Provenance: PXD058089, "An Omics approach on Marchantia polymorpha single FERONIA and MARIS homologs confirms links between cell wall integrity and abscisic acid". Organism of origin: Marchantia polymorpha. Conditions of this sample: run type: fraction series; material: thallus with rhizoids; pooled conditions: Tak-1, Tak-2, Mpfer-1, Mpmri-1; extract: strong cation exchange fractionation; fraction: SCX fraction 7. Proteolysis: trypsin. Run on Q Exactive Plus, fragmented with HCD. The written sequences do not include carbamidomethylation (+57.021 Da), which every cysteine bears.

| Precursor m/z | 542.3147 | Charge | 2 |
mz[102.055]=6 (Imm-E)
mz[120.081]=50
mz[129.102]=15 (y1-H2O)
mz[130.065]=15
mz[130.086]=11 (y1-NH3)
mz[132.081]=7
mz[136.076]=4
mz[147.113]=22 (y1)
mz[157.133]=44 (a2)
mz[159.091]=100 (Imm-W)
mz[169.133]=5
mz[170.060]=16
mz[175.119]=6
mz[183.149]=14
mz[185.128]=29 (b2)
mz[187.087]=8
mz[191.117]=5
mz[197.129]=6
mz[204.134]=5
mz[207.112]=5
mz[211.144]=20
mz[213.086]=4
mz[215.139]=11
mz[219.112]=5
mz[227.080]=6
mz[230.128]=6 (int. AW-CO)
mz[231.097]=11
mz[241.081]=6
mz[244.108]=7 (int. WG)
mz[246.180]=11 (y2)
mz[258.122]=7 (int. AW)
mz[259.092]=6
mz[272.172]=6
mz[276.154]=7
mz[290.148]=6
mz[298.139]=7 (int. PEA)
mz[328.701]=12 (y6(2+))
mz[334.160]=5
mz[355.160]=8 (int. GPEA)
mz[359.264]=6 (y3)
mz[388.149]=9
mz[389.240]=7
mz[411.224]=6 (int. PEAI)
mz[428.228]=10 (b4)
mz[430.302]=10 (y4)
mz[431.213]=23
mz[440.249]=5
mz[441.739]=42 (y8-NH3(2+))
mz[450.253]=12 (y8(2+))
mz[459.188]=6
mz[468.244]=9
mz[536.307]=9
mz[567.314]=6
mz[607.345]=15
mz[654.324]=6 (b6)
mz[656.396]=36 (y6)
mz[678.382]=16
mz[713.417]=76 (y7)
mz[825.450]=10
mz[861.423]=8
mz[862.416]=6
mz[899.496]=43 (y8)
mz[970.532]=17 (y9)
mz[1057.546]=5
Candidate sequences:
1) LAWGPEAIVK: firm
Modified residues: none
Chemical formula: C52H82N12O13
Precursor mass error: +2.2 ppm
Explained intensity: 59%
Cleavages seen: 8 of 9
Stretches of unproven order: P5-E6